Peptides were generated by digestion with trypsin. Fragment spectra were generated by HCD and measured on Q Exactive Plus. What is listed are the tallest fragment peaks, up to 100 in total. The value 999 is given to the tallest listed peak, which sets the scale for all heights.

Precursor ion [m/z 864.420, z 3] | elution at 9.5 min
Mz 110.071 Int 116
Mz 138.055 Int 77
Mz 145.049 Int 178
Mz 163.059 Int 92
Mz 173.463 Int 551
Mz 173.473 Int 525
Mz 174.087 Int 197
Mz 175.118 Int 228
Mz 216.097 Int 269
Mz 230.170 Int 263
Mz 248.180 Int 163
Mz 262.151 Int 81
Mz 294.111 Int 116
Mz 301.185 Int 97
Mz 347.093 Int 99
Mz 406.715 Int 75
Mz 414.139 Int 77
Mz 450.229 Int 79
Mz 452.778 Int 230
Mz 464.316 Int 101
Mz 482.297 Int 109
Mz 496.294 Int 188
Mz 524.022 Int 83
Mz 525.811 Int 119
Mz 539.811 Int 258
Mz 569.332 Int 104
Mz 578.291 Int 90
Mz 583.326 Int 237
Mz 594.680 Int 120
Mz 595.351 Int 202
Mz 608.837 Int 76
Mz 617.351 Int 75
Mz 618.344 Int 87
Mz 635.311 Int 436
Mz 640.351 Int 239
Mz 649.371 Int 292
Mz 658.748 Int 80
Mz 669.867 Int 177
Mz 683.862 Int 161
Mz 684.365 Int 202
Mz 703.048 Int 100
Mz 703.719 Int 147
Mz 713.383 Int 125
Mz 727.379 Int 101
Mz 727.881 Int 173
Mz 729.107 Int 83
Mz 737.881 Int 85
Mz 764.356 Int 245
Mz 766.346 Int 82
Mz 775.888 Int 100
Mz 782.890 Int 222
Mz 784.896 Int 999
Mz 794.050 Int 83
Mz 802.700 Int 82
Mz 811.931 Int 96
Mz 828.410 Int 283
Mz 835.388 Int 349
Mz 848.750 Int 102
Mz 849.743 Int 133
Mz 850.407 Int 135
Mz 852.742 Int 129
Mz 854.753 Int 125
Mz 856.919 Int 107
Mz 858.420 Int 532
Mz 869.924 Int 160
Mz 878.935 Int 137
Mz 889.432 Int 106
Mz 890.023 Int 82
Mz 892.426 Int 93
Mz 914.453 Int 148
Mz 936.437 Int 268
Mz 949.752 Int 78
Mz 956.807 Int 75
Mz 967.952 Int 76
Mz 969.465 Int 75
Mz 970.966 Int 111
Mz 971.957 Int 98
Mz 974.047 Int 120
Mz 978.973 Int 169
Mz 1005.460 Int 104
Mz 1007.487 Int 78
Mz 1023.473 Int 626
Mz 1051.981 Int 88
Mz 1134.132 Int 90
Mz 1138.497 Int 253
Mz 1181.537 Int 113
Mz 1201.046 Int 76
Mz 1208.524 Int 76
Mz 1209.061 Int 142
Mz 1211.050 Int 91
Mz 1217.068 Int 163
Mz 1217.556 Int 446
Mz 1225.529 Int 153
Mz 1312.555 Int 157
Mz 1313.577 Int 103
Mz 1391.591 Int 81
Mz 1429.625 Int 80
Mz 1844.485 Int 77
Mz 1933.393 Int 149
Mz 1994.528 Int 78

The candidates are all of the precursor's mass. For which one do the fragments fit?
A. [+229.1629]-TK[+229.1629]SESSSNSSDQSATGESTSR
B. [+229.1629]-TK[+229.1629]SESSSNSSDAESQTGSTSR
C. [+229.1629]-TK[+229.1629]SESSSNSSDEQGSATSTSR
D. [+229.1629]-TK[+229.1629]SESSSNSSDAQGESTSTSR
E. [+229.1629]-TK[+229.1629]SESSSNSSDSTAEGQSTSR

The answer is E, [+229.1629]-TK[+229.1629]SESSSNSSDSTAEGQSTSR. Ion types: b and y; matched: 17 for A, 16 for B, 16 for C, 16 for D and 26 for E.

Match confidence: 99%
Annotated peaks:
175.118 y1
216.097 int QS
230.170 whole tag
262.151 y2
450.229 y4
452.778 b4++
496.294 b5++
539.811 b6++
578.291 y5
583.326 b7++
635.311 y6
640.351 b8++
683.862 b9++
684.365 b9++ isotope
727.379 b10++
727.881 b10++ isotope
764.356 y7
775.888 b11-H2O++
784.896 b11++
828.410 b12++
835.388 y8
858.420 prec-H2O+++
869.924 b13-H2O++
878.935 b13++
914.453 b14++
936.437 y9
978.973 b15++
1005.460 y10-H2O
1007.487 b16++
1023.473 y10
1138.497 y11
1209.061 b20++
1225.529 y12
1312.555 y13